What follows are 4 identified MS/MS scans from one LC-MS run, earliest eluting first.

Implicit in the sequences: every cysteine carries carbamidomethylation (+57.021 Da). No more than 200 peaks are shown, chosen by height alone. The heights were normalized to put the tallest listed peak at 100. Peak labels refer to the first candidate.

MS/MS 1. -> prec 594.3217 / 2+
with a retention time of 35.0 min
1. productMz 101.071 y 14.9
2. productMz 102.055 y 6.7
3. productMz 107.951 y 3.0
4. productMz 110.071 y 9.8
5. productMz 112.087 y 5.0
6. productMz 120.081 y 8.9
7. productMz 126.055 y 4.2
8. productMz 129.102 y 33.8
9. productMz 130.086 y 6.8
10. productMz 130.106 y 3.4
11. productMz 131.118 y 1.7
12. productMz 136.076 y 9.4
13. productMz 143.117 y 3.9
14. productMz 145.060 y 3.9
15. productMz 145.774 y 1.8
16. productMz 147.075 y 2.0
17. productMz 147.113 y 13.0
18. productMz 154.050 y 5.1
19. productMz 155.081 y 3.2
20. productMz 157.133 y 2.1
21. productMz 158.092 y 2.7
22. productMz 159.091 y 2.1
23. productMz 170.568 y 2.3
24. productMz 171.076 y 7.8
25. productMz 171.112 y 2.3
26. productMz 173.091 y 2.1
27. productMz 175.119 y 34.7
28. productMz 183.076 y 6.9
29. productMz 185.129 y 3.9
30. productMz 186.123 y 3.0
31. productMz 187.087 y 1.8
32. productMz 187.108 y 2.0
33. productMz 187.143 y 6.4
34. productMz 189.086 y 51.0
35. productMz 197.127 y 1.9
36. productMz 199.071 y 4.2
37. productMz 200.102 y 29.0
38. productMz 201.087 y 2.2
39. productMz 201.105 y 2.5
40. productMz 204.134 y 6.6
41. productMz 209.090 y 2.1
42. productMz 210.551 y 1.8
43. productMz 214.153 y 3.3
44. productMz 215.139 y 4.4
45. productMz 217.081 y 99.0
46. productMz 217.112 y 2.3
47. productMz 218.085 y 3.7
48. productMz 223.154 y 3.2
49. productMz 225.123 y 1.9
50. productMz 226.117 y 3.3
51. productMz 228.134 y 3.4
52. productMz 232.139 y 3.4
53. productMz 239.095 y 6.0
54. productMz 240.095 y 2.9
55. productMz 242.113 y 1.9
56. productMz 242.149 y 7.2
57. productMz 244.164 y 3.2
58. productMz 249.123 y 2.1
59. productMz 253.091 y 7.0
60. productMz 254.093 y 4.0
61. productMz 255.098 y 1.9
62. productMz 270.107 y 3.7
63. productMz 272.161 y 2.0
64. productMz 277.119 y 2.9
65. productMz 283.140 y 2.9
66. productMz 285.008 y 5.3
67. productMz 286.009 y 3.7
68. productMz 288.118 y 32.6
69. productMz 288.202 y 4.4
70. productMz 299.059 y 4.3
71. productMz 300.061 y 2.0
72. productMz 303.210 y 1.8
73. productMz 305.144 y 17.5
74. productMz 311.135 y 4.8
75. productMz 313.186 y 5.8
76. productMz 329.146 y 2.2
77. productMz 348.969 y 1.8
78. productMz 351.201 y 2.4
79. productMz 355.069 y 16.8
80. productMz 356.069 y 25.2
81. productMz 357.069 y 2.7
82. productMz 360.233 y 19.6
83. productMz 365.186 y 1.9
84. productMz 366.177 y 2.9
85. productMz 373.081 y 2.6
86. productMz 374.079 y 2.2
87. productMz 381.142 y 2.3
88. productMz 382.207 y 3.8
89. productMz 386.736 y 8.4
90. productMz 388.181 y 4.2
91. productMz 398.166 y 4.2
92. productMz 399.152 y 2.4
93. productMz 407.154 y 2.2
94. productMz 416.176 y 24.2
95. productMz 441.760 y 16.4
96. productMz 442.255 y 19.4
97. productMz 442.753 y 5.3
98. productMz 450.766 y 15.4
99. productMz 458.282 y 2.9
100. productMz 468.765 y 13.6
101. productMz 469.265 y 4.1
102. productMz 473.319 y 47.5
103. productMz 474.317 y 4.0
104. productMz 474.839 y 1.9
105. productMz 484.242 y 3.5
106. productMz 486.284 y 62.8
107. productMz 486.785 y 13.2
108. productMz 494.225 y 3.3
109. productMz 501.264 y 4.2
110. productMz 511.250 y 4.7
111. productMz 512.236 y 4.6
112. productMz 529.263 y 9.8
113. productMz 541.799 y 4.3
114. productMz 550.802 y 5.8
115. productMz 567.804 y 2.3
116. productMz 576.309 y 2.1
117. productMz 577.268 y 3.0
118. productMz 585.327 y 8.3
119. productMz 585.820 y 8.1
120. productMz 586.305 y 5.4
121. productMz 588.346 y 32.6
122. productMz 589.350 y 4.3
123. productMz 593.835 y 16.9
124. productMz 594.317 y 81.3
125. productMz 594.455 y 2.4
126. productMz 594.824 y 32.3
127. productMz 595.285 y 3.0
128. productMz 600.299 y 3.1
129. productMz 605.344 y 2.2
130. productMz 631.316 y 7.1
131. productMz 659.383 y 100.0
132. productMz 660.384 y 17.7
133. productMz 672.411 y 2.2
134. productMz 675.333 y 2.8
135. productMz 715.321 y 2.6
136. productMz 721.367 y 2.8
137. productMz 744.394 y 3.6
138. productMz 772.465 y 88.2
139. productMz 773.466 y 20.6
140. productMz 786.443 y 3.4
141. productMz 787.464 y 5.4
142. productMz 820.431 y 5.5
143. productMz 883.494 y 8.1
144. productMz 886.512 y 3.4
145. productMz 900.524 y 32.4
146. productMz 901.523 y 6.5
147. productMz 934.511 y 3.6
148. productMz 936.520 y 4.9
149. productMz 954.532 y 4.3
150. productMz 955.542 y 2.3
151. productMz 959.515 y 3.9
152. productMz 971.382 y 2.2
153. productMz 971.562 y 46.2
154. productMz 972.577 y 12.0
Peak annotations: y1 +R at 175.119 | y2 +K at 303.210 | y3 +G at 360.233 | y4 +I at 473.319 | y5 +D at 588.346 | y6 +A at 659.383 | y7 +L at 772.465 | y7++ at 386.736 | y8 +Q at 900.524 | y8++ at 450.766 | y9 +A at 971.562 | y9++ at 486.284 | y10++ +E at 550.802 | b2 +SE at 217.081 | b3 +A at 288.118 | b4 +Q at 416.176 | b5 +L at 529.263 | b6 +A at 600.299 | b7 +D at 715.321 | y1-NH3 at 158.092 | y8-NH3 at 883.494 | y8-H2O++ at 441.760 | y8-NH3++ at 442.255 | y9-NH3 at 954.532 | y10-H2O++ at 541.799 | b2-H2O at 199.071 | b3-H2O at 270.107 | b4-H2O at 398.166 | b4-NH3 at 399.152 | b5-H2O at 511.250 | b5-NH3 at 512.236 | a2 at 189.086 | a4 at 388.181 | a5 at 501.264 | precursor++ at 594.317 | internal IG-CO at 143.117 | internal LA-CO at 157.133 | internal IG at 171.112 | internal EA-CO at 173.091 | internal EA-H2O at 183.076 | internal LA at 185.129 | internal GK at 186.123 | internal AQ at 200.102 | internal EA at 201.087 | internal QL-CO at 214.153 | internal QL at 242.149 | internal EAQ-H2O at 311.135 | internal AQL at 313.186 | internal EAQ at 329.146 | Imm-Q at 101.071 | Imm-E at 102.055 | Imm-R-NH3 at 112.087 | internal AQ M+1 at 201.105 | b2 M+1 at 218.085 | y8-NH3++ M+1 at 442.753 | y4 M+1 at 474.317 | y9++ M+1 at 486.785 | y5 M+1 at 589.350 | y6 M+1 at 660.384 | y7 M+1 at 773.466 | y8 M+1 at 901.523 | y9-NH3 M+1 at 955.542
Likeliest peptide: SEAQLADIGKR (prob. 0.99)
Modified residues: none
Elemental formula: C49H86N16O18
Intensity explained: 69%
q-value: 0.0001

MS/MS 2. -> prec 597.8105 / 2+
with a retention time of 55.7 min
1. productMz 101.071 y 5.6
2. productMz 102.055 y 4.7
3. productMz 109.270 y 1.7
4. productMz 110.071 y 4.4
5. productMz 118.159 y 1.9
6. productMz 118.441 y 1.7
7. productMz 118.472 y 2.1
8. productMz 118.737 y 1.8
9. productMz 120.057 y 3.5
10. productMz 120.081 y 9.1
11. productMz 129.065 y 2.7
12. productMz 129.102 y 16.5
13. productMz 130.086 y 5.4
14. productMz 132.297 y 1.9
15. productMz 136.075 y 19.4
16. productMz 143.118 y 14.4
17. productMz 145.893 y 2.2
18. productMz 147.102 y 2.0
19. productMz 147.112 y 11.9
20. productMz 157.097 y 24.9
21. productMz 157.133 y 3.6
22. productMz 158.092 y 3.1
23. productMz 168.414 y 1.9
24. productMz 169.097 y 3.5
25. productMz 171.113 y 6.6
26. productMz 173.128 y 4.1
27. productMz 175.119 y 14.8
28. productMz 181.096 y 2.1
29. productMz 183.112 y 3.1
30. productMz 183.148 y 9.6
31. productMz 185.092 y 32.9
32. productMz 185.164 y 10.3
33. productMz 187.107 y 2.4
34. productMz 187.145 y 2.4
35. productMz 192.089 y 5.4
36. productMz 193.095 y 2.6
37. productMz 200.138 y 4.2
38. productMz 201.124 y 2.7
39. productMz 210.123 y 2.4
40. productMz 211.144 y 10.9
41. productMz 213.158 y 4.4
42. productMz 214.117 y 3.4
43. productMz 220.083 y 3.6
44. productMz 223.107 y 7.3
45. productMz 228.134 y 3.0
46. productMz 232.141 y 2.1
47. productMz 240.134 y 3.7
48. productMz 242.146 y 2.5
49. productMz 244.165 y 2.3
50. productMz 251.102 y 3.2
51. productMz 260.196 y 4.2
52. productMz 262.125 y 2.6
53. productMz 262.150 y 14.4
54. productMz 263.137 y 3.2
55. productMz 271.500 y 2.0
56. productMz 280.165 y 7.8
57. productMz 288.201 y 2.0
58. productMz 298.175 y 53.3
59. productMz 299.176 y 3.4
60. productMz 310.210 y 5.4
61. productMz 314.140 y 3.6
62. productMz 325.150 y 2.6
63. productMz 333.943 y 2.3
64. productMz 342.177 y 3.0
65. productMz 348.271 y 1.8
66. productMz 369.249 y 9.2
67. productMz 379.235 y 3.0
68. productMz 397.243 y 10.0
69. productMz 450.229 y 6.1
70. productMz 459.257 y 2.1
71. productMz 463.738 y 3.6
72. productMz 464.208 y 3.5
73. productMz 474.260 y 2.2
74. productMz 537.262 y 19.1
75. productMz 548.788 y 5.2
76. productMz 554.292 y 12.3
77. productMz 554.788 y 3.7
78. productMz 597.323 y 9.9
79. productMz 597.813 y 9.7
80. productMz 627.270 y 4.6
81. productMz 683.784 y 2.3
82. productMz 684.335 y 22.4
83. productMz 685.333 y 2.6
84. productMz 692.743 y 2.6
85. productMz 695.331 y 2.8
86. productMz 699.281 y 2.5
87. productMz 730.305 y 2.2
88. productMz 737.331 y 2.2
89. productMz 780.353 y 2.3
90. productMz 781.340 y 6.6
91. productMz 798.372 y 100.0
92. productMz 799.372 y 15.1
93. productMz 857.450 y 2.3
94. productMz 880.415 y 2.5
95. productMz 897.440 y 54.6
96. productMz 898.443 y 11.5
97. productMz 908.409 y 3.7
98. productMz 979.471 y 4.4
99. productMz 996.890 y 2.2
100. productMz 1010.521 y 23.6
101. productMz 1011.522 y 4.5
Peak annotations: y1 +R at 175.119 | y4 +SST at 450.229 | y5 +S at 537.262 | y6 +F at 684.335 | y7 +N at 798.372 | y8 +V at 897.440 | y9 +L at 1010.521 | y10++ +P at 554.292 | b2 +SP at 185.092 | b3 +L at 298.175 | b4 +V at 397.243 | y1-NH3 at 158.092 | y7-NH3 at 781.340 | y8-NH3 at 880.415 | b3-H2O at 280.165 | b4-H2O at 379.235 | a2 at 157.097 | a4 at 369.249 | internal PL-CO at 183.148 | internal LV-CO at 185.164 | internal PL at 211.144 | internal LV at 213.158 | internal VN at 214.117 | internal PLV at 310.210 | Imm-F at 120.081 | b3 M+1 at 299.176 | y6 M+1 at 685.333 | y7 M+1 at 799.372 | y8 M+1 at 898.443 | y9 M+1 at 1011.522
Likeliest peptide: SPLVNFSSSTR (prob. 0.99)
Modified residues: none
Elemental formula: C51H83N15O18
Intensity explained: 63%
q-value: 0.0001

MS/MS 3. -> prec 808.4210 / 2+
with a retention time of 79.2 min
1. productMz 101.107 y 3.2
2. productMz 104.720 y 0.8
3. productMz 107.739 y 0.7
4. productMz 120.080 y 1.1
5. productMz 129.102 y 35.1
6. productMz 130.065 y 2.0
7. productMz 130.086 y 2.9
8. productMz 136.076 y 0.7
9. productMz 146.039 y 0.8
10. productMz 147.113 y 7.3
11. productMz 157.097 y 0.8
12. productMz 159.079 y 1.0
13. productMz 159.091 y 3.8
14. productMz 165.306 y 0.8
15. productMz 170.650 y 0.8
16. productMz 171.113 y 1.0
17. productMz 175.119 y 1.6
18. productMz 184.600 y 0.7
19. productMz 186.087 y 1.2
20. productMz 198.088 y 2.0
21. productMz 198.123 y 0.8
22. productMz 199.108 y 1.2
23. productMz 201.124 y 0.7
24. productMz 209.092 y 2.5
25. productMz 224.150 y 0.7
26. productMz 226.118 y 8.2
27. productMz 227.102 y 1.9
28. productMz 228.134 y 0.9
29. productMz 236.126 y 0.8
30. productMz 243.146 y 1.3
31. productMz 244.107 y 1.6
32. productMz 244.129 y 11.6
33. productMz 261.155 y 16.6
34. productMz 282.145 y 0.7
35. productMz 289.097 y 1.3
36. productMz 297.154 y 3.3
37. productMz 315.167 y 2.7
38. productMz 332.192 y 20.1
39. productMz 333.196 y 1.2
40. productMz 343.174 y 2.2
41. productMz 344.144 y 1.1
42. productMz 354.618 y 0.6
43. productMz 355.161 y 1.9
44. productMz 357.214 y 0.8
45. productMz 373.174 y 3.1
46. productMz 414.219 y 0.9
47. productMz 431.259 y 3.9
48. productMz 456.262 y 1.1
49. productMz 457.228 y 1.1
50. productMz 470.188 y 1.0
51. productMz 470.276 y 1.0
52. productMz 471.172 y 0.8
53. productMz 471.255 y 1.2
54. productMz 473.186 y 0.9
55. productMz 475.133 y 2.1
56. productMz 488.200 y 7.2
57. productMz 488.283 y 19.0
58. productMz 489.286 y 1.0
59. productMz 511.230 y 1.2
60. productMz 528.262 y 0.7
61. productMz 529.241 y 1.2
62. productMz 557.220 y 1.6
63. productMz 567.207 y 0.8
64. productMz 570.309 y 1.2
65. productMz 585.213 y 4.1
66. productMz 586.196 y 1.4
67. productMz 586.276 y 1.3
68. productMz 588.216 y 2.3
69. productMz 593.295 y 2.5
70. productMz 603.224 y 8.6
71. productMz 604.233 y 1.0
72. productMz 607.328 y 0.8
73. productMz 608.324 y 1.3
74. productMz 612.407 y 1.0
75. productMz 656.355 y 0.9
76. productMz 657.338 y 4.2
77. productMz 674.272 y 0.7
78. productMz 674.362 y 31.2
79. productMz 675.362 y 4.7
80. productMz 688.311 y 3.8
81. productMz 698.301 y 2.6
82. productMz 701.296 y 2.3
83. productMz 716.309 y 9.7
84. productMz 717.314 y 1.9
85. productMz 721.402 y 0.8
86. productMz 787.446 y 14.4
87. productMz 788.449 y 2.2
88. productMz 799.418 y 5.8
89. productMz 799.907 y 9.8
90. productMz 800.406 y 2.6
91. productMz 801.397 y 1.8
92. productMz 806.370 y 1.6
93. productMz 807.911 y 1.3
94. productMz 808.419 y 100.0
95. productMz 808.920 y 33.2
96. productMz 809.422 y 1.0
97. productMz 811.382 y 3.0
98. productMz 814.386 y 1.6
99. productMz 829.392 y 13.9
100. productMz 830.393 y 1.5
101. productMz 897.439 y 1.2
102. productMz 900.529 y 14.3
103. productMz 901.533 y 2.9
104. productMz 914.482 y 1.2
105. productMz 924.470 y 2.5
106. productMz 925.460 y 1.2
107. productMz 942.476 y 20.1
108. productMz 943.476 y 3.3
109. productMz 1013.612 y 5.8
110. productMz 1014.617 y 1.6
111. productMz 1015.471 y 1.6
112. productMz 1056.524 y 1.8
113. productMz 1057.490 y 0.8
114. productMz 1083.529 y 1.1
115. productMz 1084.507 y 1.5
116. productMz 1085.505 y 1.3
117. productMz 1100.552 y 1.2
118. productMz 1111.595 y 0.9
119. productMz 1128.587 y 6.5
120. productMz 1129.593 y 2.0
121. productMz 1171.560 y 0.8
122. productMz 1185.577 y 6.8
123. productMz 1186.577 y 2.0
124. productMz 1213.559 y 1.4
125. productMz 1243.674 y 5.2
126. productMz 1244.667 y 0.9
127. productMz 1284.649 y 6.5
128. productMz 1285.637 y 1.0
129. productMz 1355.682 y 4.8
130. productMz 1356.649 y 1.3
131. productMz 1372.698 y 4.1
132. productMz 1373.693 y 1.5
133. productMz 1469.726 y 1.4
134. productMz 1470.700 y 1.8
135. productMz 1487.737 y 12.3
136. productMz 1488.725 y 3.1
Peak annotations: y1 +K at 147.113 | y2 +N at 261.155 | y3 +A at 332.192 | y4 +V at 431.259 | y5 +G at 488.283 | y6 +W at 674.362 | y7 +I at 787.446 | y8 +L at 900.529 | y9 +I at 1013.612 | y11 +DD at 1243.674 | y12 +E at 1372.698 | y13 +D at 1487.737 | b2 +KD at 244.129 | b3 +E at 373.174 | b4 +D at 488.200 | b5 +D at 603.224 | b6 +I at 716.309 | b7 +L at 829.392 | b8 +I at 942.476 | b10 +WG at 1185.577 | b10++ at 593.295 | b11 +V at 1284.649 | b12 +A at 1355.682 | b13 +N at 1469.726 | y1-H2O at 129.102 | y1-NH3 at 130.086 | y2-H2O at 243.146 | y3-NH3 at 315.167 | y5-NH3 at 471.255 | y6-NH3 at 657.338 | y13-NH3 at 1470.700 | b2-H2O at 226.118 | b2-NH3 at 227.102 | b3-H2O at 355.161 | b4-H2O at 470.188 | b4-NH3 at 471.172 | b5-H2O at 585.213 | b5-NH3 at 586.196 | b6-H2O at 698.301 | b7-H2O at 811.382 | b8-H2O at 924.470 | a1 at 101.107 | a6 at 688.311 | a7 at 801.397 | a8 at 914.482 | precursor-H2O++ at 799.418 | precursor-NH3++ at 799.907 | precursor++ at 808.419 | internal GV at 157.097 | internal VA at 171.113 | internal AN at 186.087 | internal GVA at 228.134 | internal WG at 244.107 | internal WGV at 343.174 | internal DDI at 344.144 | internal IWGV at 456.262 | internal DDIL at 457.228 | internal LIWG at 470.276 | internal EDDI at 473.186 | internal DEDD at 475.133 | Imm-W at 159.091 | y3 M+1 at 333.196 | y5 M+1 at 489.286 | b5 M+1 at 604.233 | y6 M+1 at 675.362 | b6 M+1 at 717.314 | y7 M+1 at 788.449 | precursor-NH3++ M+1 at 800.406 | precursor++ M+1 at 808.920 | precursor++ M+2 at 809.422 | b7 M+1 at 830.393 | y8 M+1 at 901.533 | b8 M+1 at 943.476 | y9 M+1 at 1014.617 | b10 M+1 at 1186.577 | y11 M+1 at 1244.667 | y12 M+1 at 1373.693
Likeliest peptide: KDEDDILIWGVANK (prob. 0.99)
Modified residues: none
Elemental formula: C72H114N18O24
Intensity explained: 87%
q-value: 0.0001

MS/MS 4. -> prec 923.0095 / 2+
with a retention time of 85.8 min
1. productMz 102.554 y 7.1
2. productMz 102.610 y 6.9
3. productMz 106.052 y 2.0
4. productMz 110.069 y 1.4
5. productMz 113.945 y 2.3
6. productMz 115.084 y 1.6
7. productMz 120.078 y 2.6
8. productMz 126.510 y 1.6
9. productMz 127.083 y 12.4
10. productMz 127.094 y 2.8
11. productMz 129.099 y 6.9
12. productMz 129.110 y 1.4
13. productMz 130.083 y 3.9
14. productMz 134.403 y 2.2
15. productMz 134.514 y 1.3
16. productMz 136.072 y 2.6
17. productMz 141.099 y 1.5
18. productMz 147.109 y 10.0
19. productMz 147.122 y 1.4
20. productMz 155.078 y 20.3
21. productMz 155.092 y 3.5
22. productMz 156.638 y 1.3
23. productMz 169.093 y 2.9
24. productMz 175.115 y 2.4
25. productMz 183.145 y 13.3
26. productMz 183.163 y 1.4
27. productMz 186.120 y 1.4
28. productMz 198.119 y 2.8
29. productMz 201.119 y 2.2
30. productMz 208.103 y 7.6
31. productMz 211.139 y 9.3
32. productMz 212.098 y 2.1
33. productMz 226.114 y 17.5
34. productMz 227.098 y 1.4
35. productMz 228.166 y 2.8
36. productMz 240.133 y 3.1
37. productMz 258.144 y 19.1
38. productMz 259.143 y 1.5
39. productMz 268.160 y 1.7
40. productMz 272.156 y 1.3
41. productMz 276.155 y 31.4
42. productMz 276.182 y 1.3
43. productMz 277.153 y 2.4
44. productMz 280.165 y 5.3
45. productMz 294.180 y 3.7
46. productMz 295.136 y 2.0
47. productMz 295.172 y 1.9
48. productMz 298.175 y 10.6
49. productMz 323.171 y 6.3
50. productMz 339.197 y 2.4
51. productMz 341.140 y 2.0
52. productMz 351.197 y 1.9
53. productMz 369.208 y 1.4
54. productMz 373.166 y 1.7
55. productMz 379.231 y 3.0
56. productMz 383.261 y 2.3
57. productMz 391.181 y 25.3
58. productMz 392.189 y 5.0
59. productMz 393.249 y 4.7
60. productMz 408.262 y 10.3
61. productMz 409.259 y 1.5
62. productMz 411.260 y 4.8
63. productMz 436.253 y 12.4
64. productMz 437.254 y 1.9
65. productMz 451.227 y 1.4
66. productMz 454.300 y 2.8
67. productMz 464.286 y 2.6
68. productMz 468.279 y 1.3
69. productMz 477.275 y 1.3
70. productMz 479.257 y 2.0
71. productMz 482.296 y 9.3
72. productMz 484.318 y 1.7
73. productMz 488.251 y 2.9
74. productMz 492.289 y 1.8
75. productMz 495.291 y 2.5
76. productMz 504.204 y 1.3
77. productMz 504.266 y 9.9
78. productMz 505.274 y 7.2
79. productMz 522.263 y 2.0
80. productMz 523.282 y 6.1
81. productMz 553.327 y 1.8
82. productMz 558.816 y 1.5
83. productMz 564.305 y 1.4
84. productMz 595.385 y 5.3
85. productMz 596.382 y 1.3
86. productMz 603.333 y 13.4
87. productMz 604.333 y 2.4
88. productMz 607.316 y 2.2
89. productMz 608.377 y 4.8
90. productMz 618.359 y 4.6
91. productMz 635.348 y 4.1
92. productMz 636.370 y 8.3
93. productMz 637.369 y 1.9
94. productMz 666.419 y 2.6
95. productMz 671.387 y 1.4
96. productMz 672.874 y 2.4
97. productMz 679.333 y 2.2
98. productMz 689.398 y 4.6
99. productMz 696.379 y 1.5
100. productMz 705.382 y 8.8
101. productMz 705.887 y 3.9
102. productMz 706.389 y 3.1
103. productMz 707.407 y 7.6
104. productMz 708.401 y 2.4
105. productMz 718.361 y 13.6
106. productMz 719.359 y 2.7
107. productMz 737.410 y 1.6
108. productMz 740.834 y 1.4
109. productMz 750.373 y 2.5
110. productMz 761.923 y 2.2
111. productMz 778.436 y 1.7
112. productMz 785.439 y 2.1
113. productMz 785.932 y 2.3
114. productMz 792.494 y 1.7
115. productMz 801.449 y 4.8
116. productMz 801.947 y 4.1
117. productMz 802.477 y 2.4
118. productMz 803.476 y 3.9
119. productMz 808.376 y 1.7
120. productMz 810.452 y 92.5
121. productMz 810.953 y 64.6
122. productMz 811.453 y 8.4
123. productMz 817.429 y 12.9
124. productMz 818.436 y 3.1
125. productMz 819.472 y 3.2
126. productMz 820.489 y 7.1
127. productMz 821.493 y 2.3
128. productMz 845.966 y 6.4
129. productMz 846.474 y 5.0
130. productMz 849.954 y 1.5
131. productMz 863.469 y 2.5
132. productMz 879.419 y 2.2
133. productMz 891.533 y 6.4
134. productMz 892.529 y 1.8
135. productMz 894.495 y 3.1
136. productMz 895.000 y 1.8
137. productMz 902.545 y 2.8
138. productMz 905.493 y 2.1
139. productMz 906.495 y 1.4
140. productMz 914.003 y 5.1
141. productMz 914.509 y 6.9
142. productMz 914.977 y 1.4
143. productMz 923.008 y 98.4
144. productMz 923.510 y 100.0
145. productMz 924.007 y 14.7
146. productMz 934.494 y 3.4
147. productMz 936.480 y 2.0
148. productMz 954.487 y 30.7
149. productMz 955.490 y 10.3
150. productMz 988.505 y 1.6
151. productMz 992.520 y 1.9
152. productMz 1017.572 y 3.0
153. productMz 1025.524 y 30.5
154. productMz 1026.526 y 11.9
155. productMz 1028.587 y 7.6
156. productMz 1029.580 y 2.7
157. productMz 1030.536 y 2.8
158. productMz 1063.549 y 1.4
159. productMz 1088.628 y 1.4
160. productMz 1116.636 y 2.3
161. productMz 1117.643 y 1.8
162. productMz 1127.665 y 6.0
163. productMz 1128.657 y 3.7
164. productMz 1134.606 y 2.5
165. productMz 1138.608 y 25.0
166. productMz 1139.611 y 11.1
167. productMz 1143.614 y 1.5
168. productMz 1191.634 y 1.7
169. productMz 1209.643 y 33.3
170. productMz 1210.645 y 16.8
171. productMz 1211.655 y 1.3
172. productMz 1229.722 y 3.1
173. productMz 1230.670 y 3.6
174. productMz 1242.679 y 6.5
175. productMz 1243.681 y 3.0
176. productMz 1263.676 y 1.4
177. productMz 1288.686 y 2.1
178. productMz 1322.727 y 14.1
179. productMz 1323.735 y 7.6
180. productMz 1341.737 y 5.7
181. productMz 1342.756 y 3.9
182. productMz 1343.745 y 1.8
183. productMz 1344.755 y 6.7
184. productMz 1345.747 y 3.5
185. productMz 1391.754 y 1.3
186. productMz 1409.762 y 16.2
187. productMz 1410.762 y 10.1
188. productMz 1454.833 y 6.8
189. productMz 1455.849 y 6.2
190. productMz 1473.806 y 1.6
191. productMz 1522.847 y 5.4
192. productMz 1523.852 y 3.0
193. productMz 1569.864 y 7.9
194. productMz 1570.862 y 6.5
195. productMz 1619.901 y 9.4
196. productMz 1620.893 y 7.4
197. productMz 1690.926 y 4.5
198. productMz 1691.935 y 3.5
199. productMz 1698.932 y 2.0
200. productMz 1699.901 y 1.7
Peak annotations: y2 +EK at 276.155 | y3 +D at 391.181 | y4 +I at 504.266 | y5 +V at 603.333 | y6 +D at 718.361 | y7 +V at 817.429 | y8 +H at 954.487 | y9 +A at 1025.524 | y10 +L at 1138.608 | y11 +A at 1209.643 | y12 +L at 1322.727 | y13 +S at 1409.762 | y13++ at 705.382 | y14 +L at 1522.847 | y14++ at 761.923 | y15 +P at 1619.901 | y15++ at 810.452 | y16 +A at 1690.926 | y16++ at 845.966 | y17++ +P at 894.495 | b4 at 323.171 | b5 +L at 436.253 | b6 +S at 523.282 | b7 +L at 636.370 | b8 +A at 707.407 | b9 +L at 820.489 | b10 +A at 891.533 | b11 +H at 1028.587 | b13 +VD at 1242.679 | b15 +VI at 1454.833 | b16 +D at 1569.864 | b16++ at 785.439 | b17++ +E at 849.954 | y2-H2O at 258.144 | y8-H2O at 936.480 | y11-H2O at 1191.634 | y13-H2O at 1391.754 | y13-H2O++ at 696.379 | y15-H2O++ at 801.449 | b7-H2O at 618.359 | b8-H2O at 689.398 | b9-H2O at 802.477 | a5 at 408.262 | a6 at 495.291 | a7 at 608.377 | a9 at 792.494 | precursor-H2O++ at 914.003 | precursor++ at 923.008 | internal PLS-H2O at 280.165 | internal PLS at 298.175 | internal PAPL at 379.231 | internal PLSL at 411.260 | internal HVDV at 451.227 | internal PLSLA at 482.296 | Imm-H at 110.069 | y3 M+1 at 392.189 | b5 M+1 at 437.254 | y5 M+1 at 604.333 | b7 M+1 at 637.369 | y13++ M+1 at 705.887 | y13++ M+2 at 706.389 | y6 M+1 at 719.359 | y15-H2O++ M+1 at 801.947 | y15++ M+1 at 810.953 | y15++ M+2 at 811.453 | y7 M+1 at 818.436 | b9 M+1 at 821.493 | y16++ M+1 at 846.474 | b10 M+1 at 892.529 | y17++ M+1 at 895.000 | precursor-H2O++ M+1 at 914.509 | precursor++ M+1 at 923.510 | precursor++ M+2 at 924.007 | y8 M+1 at 955.490 | y9 M+1 at 1026.526 | y10 M+1 at 1139.611 | y11 M+1 at 1210.645 | y11 M+2 at 1211.655 | b13 M+1 at 1243.681 | y12 M+1 at 1323.735 | y13 M+1 at 1410.762 | b15 M+1 at 1455.849 | y14 M+1 at 1523.852 | b16 M+1 at 1570.862 | y15 M+1 at 1620.893 | y16 M+1 at 1691.935
Likeliest peptide: GPAPLSLALAHVDVIDEK (prob. 0.99)
Modified residues: none
Elemental formula: C83H137N21O26
Intensity explained: 74%
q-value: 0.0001

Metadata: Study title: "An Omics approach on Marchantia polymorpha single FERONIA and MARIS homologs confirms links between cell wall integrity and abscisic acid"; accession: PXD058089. This sample is of Marchantia polymorpha origin. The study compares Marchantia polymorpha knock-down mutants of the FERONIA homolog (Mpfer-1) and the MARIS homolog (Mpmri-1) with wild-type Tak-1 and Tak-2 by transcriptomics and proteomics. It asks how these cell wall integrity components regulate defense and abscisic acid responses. The sample: run type: fraction series; material: thallus with rhizoids; pooled conditions: Tak-1, Tak-2, Mpfer-1, Mpmri-1; extract: strong cation exchange fractionation; fraction: SCX fraction 7. Cleavage enzyme: trypsin. MS2 spectra: HCD, acquired on Q Exactive Plus.